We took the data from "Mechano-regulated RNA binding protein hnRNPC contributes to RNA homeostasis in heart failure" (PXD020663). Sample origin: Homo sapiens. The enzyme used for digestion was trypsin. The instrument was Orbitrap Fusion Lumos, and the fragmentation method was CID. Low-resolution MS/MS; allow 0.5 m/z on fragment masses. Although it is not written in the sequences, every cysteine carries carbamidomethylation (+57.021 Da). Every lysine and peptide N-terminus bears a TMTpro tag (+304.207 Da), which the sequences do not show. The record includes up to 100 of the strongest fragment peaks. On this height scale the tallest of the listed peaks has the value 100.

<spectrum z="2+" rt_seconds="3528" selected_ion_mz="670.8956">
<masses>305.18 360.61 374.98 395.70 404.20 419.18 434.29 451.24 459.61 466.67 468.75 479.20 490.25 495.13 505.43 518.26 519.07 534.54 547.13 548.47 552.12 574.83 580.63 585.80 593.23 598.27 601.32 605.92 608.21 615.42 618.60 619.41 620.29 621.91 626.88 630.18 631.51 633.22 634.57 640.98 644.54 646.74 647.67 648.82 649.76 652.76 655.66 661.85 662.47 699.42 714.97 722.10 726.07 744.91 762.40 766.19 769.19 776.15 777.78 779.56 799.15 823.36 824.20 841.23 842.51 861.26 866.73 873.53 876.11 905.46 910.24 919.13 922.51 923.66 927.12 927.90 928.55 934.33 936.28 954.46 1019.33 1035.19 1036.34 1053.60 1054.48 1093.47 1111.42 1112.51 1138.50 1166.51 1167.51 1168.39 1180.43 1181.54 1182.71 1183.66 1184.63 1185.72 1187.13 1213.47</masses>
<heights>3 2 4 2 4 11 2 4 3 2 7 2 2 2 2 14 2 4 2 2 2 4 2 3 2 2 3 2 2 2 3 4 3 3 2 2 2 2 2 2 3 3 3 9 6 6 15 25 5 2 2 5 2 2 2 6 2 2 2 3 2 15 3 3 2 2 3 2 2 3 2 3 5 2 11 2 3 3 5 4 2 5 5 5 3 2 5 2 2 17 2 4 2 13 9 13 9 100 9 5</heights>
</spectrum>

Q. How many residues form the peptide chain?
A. Its length is 9 residues.

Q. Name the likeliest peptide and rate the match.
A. NVTFTSVIR
Conf.: 99%
Next best: n/a

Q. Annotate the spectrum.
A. {"b1+": 419.18, "a2+": 490.25, "b2+": 518.26, "b2+ iso1": 519.07, "b3-H2O+": 601.32, "b3+": 619.41, "parent-H2O++": 661.85, "y7+": 823.36, "y7+ iso1": 824.20, "y8-NH3+": 905.46, "y8+": 922.51, "y8+ iso1": 923.66, "b6+": 954.46, "b7+": 1053.60, "b7+ iso1": 1054.48, "b8+": 1166.51, "b8+ iso1": 1167.51}

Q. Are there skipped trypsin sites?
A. There are none.

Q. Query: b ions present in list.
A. b1, b2, b3, b6, b7 and b8.

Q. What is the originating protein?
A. Titin (TTN, Q8WZ42), residues 6836 to 6844.